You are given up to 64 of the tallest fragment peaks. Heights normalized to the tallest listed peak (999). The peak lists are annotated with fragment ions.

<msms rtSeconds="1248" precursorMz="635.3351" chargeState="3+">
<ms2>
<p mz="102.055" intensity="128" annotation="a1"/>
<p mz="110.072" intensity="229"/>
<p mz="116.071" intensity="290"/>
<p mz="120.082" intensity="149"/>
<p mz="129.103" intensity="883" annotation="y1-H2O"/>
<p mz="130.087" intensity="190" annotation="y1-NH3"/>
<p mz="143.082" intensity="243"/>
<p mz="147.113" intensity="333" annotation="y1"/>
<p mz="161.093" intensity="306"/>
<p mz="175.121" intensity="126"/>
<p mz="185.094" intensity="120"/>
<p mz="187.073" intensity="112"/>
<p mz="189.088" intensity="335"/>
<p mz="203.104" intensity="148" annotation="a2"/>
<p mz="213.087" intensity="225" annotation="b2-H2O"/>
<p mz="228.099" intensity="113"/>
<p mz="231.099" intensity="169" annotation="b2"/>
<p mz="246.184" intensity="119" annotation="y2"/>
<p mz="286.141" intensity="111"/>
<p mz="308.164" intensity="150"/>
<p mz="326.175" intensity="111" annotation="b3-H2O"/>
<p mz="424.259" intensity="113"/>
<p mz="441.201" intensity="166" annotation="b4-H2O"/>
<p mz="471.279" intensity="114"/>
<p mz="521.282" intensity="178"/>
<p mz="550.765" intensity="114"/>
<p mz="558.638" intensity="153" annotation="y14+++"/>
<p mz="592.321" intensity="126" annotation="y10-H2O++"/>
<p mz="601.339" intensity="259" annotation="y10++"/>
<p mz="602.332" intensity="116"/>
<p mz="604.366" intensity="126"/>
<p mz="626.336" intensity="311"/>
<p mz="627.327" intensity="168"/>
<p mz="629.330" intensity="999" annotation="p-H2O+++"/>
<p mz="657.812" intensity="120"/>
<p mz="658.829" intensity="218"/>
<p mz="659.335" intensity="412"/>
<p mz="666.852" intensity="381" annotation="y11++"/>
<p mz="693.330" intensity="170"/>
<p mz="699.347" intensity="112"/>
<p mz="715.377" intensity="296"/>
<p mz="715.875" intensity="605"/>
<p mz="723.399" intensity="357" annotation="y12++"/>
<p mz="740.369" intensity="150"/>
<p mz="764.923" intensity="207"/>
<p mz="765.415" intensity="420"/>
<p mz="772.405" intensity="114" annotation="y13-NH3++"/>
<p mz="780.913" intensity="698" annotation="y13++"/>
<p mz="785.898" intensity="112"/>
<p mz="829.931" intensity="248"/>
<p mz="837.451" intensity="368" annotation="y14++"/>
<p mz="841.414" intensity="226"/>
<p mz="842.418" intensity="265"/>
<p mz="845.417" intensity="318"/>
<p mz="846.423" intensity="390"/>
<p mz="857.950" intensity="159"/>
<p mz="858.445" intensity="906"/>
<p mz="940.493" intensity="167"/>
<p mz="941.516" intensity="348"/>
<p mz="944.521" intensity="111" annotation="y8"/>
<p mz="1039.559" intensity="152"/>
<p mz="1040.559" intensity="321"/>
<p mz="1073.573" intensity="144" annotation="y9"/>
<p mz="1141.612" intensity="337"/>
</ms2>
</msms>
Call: ETIDLMKEEGLRDQVK
ID confidence: confident, 99%
Molecular formula: C80H138N22O29S; Theoretical neutral mass: 1902.9721 Da; Precursor mass error: +6.0 ppm; Backbone bonds with an ion: 9 of 15; Precursor neutral mass: 1902.983 Da; Order taken from the database: E1-T2, E9-Q14

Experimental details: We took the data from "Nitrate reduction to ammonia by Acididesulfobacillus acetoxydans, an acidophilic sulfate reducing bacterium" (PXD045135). The sample is from Acididesulfobacillus acetoxydans. Sample conditions: strain: DSM 29876; material: cells; medium: anoxic basal medium with glycerol and yeast extract; time: mid-exponential phase; treatment: nitrate as electron acceptor (20 mM nitrate). Cleavage enzyme: trypsin. Instrument: Orbitrap Exploris 480, HCD.